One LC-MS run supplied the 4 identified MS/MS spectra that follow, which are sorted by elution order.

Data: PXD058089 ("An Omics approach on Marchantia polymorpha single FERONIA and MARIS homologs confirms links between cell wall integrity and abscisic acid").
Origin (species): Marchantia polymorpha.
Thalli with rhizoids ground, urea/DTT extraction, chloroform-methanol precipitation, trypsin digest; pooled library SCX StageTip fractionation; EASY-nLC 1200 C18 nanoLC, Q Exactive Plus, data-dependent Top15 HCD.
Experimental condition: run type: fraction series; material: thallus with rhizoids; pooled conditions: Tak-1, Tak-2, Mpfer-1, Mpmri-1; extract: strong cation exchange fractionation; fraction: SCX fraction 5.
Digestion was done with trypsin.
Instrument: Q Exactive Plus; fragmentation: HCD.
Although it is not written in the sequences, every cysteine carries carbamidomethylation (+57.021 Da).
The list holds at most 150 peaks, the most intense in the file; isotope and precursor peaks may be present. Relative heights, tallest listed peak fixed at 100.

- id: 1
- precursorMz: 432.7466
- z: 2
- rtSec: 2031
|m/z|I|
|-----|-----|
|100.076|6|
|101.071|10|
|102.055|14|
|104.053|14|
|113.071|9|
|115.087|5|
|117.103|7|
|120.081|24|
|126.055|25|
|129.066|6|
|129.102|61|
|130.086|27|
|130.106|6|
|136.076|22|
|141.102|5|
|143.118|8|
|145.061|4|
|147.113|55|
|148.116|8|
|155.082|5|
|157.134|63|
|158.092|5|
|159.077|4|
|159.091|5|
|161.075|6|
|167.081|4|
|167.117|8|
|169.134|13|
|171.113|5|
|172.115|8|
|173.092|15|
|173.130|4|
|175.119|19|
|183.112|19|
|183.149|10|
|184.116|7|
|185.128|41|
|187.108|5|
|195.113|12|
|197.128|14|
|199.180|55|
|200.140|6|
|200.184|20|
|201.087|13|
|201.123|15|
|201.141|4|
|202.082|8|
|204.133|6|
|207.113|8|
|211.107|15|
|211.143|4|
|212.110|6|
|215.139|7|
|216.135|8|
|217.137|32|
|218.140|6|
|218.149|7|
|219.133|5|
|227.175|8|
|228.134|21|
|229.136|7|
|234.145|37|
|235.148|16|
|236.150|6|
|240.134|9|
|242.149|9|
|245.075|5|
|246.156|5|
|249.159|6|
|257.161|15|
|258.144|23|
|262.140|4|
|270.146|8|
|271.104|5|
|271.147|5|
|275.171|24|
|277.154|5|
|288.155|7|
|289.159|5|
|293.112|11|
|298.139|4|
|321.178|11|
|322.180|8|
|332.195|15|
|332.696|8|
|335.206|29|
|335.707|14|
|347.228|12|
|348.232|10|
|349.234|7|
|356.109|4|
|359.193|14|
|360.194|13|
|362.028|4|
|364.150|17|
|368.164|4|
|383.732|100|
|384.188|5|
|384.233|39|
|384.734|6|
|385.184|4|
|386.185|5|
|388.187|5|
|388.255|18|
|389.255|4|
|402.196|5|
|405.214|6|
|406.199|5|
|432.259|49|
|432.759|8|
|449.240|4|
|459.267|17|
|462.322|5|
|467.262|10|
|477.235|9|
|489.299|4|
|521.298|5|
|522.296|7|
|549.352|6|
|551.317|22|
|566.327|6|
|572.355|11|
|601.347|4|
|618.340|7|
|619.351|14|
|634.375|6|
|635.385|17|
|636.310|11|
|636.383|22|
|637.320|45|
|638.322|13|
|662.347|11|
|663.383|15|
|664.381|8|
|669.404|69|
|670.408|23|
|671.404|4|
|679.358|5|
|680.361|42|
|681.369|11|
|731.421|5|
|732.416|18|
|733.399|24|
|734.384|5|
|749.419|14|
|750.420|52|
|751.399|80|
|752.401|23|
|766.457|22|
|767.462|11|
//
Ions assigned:
ion	m/z
y1	147.113
y2	275.171
y3	388.255
y4	551.317
y5	680.361
y6	751.399
b2	185.128
b4	477.235
y1-H2O	129.102
y1-NH3	130.086
y2-H2O	257.161
y2-NH3	258.144
y5-H2O	662.347
b2-H2O	167.117
a2	157.134
a4	449.240
int AEY	364.150
int EYL-H2O	388.187
int YLQ	405.214
int EYL	406.199
imm Q	101.071
imm E	102.055
imm Y	136.076
y1-H2O isotope	130.106
y1 isotope	148.116
y3 isotope	389.255
y5 isotope	681.369
y6 isotope	752.401
Rank 1: IAEYLQK
Chance of being right: 99%

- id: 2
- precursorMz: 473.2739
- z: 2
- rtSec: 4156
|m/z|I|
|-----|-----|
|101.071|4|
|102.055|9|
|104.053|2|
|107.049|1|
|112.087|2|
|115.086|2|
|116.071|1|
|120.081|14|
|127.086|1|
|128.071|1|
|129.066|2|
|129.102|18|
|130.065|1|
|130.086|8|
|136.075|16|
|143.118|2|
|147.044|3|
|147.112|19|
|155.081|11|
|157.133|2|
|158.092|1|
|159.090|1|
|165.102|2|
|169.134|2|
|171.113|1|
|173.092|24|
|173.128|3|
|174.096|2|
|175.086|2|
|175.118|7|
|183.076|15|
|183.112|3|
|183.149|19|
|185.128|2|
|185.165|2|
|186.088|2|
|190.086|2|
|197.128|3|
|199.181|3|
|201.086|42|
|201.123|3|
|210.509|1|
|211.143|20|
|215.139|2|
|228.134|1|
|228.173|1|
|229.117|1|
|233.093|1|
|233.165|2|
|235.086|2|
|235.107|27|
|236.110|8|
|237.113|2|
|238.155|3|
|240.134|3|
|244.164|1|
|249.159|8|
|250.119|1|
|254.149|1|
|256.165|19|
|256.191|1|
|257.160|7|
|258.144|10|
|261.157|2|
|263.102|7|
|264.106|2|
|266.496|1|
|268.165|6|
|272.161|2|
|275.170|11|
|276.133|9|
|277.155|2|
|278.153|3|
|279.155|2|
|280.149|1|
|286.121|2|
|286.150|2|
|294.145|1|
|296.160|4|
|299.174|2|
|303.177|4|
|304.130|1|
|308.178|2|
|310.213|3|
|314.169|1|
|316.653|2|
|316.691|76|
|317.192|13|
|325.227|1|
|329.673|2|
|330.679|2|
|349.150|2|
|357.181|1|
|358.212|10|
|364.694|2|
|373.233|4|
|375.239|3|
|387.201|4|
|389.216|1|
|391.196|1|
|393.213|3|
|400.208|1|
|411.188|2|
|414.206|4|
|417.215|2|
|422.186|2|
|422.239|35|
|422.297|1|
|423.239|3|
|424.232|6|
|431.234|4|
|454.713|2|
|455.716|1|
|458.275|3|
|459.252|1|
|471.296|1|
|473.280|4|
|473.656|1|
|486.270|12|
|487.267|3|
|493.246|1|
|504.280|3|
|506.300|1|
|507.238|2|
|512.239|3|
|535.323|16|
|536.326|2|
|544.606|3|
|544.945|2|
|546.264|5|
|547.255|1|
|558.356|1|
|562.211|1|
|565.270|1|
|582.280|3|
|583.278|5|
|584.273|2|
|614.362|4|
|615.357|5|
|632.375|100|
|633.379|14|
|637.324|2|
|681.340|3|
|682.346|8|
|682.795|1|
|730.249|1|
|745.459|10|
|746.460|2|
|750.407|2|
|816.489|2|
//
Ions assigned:
ion	m/z
y1	147.112
y2	275.170
y3	422.239
y4	535.323
y4++	268.165
y5	632.375
y5++	316.691
y6	745.459
y6++	373.233
y7	816.489
b2	201.086
b3	314.169
y1-H2O	129.102
y1-NH3	130.086
y2-H2O	257.160
y2-NH3	258.144
y5-NH3++	308.178
b2-H2O	183.076
b3-H2O	296.160
b4-H2O	393.213
b5-H2O	506.300
a1	102.055
a2	173.092
int AL-CO	157.133
int LP-CO	183.149
int AL	185.128
int LP	211.143
int LF-CO	233.165
int LF	261.157
int FQ	276.133
int PLF	358.212
int LFQ	389.216
int LPLF	471.296
int PLFQ	486.270
imm Q	101.071
imm F	120.081
a2 isotope	174.096
y5++ isotope	317.192
y3 isotope	423.239
y4 isotope	536.326
y5 isotope	633.379
y6 isotope	746.460
Rank 1: EALPLFQK
Chance of being right: 99%

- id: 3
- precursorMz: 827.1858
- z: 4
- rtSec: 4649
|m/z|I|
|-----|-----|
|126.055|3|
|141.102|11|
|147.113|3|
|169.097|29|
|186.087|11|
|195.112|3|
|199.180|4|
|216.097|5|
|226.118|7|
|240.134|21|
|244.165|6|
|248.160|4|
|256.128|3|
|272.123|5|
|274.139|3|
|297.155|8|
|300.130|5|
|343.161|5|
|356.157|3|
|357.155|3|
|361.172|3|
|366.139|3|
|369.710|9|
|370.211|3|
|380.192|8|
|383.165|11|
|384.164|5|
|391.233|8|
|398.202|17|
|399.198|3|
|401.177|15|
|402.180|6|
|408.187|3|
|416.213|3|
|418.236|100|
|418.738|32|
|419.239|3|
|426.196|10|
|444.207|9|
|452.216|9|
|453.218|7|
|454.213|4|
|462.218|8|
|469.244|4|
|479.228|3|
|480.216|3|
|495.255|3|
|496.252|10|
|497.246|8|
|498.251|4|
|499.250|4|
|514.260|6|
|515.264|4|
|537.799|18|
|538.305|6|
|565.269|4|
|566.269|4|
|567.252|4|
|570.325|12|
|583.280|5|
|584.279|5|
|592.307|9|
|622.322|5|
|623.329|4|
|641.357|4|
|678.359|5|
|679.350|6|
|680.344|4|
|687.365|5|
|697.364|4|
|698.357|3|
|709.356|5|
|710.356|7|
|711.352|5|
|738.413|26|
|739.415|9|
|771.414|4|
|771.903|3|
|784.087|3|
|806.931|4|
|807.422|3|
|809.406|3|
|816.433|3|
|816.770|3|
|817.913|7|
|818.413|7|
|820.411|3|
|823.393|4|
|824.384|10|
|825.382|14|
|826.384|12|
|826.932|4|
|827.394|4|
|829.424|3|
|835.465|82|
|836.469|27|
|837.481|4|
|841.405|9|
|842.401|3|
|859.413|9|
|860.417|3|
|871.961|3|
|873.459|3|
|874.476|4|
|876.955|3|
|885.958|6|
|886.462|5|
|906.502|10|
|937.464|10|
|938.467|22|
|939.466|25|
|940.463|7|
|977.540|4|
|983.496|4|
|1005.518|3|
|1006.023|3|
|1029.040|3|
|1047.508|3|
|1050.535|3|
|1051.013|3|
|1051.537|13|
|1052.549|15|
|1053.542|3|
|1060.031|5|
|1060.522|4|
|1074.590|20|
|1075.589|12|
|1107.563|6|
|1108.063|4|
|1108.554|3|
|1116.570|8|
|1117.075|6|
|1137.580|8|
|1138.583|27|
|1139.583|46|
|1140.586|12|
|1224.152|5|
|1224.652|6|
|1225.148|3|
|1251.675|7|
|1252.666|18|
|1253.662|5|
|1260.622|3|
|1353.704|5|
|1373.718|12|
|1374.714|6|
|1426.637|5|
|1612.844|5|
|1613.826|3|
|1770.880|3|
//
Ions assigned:
ion	m/z
y1	147.113
y2	244.165
y6	570.325
y7	641.357
y8	738.413
y8++	369.710
y9	835.465
y9++	418.236
y10	906.502
y11	977.540
y12	1074.590
y12++	537.799
y21++	1029.040
y24+++	784.087
y25++	1224.152
y25+++	816.433
b4	361.172
b5	462.218
b9	859.413
b21++	1060.031
b22++	1116.570
b3-H2O	272.123
b4-H2O	343.161
b5-H2O	444.207
b9-H2O	841.405
b21-H2O++	1051.013
b22-H2O++	1107.563
int PA-CO	141.102
int PA	169.097
int PP	195.112
int PQ	226.118
int PAA	240.134
int PAS	256.128
int TTA	274.139
int PQA	297.155
int PPPV	391.233
int ATPQ	398.202
int PQATP	495.255
int PQATPP	592.307
y8++ isotope	370.211
y9++ isotope	418.738
y9++ 2nd isotope	419.239
y12++ isotope	538.305
y8 isotope	739.415
y25+++ isotope	816.770
y9 isotope	836.469
b9-H2O isotope	842.401
b9 isotope	860.417
y12 isotope	1075.589
b22-H2O++ isotope	1108.063
b22++ isotope	1117.075
y25++ isotope	1224.652
y25++ 2nd isotope	1225.148
Rank 1: STTATPQATPPPVPSRPMVDSLPAAPPAPASAPK
Chance of being right: 90%
Looks chimeric with: ANNTLSIIDSGIGM[+15.9949]TK/2 at m/z 825.92, with b2 186.087, y2 248.160, b3 300.130, b4 401.177, y4 452.216, b5 514.260, y6 622.322, y7 709.356, y8 824.384, y9 937.464, y11 1137.580

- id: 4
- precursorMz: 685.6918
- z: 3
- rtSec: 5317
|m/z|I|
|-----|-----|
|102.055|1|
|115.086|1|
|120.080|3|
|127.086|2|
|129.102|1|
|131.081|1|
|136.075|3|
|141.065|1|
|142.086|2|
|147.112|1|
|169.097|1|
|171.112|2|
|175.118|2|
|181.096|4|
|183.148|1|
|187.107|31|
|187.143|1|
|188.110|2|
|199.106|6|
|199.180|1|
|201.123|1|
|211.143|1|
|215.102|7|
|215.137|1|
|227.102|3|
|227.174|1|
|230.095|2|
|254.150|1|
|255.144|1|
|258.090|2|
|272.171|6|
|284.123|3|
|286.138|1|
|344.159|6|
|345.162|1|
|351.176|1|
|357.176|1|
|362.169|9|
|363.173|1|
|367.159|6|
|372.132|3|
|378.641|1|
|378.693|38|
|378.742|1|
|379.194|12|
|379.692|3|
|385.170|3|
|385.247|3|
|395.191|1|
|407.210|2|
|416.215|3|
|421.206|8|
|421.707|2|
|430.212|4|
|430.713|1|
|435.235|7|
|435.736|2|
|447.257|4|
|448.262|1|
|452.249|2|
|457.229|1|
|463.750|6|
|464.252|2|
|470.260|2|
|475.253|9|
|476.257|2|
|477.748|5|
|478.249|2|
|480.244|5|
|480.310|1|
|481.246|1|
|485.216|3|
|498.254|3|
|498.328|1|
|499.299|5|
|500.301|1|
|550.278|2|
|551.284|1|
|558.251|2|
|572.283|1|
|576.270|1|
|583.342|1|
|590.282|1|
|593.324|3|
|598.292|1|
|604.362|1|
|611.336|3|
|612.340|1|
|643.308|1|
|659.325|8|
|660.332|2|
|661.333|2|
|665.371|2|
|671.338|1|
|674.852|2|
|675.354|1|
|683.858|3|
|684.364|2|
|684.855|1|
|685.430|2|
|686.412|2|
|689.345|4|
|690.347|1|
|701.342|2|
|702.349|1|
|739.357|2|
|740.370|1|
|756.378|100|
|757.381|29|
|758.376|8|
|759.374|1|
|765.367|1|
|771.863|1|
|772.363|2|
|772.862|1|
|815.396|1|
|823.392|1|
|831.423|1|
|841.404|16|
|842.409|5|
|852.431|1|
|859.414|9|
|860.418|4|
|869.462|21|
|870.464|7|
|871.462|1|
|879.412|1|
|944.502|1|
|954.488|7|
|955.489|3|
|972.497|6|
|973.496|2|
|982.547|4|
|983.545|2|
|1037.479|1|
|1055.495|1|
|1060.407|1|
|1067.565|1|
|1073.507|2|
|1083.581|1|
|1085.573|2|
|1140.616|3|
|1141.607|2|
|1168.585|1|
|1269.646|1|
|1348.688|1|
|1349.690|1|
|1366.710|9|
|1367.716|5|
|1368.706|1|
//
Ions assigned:
ion	m/z
y1	175.118
y2	272.171
y4	499.299
y5	659.325
y6	756.378
y6++	378.693
y7	869.462
y7++	435.235
y8	982.547
y9	1083.581
y10	1140.616
y11	1269.646
y12	1366.710
y12++	683.858
b2	215.102
b5	576.270
b6	689.345
b10	1073.507
y2-NH3	255.144
y6-NH3	739.357
y7-NH3	852.431
y12-H2O	1348.688
y12-H2O++	674.852
b4-H2O	395.191
b5-H2O	558.251
b6-H2O	671.338
b10-H2O	1055.495
b11-H2O	1168.585
a2	187.107
int PT-CO	171.112
int PT-H2O	181.096
int LP-CO	183.148
int TI-CO	187.143
int PT	199.106
int IL-CO	199.180
int LP	211.143
int TI	215.137
int PE	227.102
int IL	227.174
int PC-CO	230.095
int PC	258.090
int PEG	284.123
int PTY-H2O	344.159
int PTY	362.169
int PCN	372.132
int PEGT	385.170
int PTYL	475.253
int LPCN	485.216
int PEGTI	498.254
int PEGTIL	611.336
int PTYLPE	701.342
imm E	102.055
imm Y	136.075
a2 isotope	188.110
int PTY-H2O isotope	345.162
int PTY isotope	363.173
y6++ isotope	379.194
y7++ isotope	435.736
int PTYL isotope	476.257
y4 isotope	500.301
int PEGTIL isotope	612.340
y5 isotope	660.332
y5 2nd isotope	661.333
y12-H2O++ isotope	675.354
y12++ isotope	684.364
b6 isotope	690.347
int PTYLPE isotope	702.349
y6 isotope	757.381
y7 isotope	870.464
y7 2nd isotope	871.462
y8 isotope	983.545
y12-H2O isotope	1349.690
y12 isotope	1367.716
Rank 1: DVPTYLPEGTILPCNLPR
Chance of being right: 99%